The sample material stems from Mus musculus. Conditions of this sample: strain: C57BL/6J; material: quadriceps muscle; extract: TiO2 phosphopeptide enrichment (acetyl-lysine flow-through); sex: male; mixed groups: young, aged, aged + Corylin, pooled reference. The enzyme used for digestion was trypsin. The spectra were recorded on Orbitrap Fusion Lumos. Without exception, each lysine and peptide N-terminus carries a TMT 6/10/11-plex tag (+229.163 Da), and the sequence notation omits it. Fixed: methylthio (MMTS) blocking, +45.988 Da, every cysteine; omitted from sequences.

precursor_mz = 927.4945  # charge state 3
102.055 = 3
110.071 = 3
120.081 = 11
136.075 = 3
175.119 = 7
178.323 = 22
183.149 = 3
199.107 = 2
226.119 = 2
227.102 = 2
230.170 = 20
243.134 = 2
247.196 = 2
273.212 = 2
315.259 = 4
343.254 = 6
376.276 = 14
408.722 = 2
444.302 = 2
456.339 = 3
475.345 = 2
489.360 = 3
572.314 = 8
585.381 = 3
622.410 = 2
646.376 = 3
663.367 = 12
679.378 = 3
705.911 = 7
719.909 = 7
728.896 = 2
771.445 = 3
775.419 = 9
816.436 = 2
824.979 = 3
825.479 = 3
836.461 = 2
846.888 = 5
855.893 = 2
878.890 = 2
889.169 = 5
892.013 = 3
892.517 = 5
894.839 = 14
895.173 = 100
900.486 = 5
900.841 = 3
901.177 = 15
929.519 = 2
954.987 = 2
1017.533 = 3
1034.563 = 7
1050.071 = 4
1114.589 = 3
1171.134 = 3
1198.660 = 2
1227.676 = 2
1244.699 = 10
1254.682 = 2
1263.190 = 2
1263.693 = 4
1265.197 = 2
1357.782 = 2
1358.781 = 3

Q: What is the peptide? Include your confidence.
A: {"LLEGEESRIS[+79.9663]LPLPTFSSLNLR": "probable", "LLEGEES[+79.9663]RISLPLPTFSSLNLR": "outside chance"}

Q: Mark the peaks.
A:
mz,ion
102.055,imm(E)
120.081,imm(F)
175.119,y(1)
230.170,intact tag
315.259,a(1)
343.254,b(1)
456.339,b(2)
572.314,b(8)^2
585.381,b(3)
663.367,b(10)-H3PO4^2
719.909,b(11)-H3PO4^2
771.445,b(5)
824.979,b(13)-H3PO4^2
825.479,b(13)-H3PO4^2+i
836.461,y(7)
892.013,y(16)-H3PO4^2
892.517,y(16)-H3PO4^2+i
894.839,p-H3PO4^3
900.486,b(6)
1017.533,y(9)-NH3
1034.563,y(9)
1227.676,y(11)-NH3
1244.699,y(11)
1357.782,y(12)
1358.781,y(12)+i

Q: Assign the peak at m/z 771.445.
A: m/z 771.445 is due to b(5), that is, the first 5 residues (LLEGE), charge 1+.